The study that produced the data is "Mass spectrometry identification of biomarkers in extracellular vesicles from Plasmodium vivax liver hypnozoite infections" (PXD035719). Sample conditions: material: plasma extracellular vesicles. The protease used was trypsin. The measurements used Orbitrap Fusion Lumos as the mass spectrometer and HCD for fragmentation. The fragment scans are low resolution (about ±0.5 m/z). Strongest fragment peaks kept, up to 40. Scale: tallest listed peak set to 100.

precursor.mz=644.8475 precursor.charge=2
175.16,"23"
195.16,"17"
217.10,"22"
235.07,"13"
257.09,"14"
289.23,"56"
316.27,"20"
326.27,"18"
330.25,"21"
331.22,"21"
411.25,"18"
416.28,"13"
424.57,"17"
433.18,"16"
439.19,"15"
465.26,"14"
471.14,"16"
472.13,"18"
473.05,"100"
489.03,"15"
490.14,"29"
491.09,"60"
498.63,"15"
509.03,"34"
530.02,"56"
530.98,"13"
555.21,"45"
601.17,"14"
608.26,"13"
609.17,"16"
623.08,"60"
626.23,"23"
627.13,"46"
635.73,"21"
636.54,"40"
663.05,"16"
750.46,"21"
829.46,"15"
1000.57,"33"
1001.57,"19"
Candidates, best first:
1. TEVIPPLVENR plus a sodium ion in place of a proton (+21.982 Da), site not determined (prob. 90%)
Neutral mass: 1287.680 Da
Fragment assignments:
ion	m/z
y2	289.23
y9++	530.02
b9	1000.57
y1	175.16
parent-H2O++	635.73
b3	330.25
b7	750.46
b9 iso1	1001.57
y7-NH3	829.46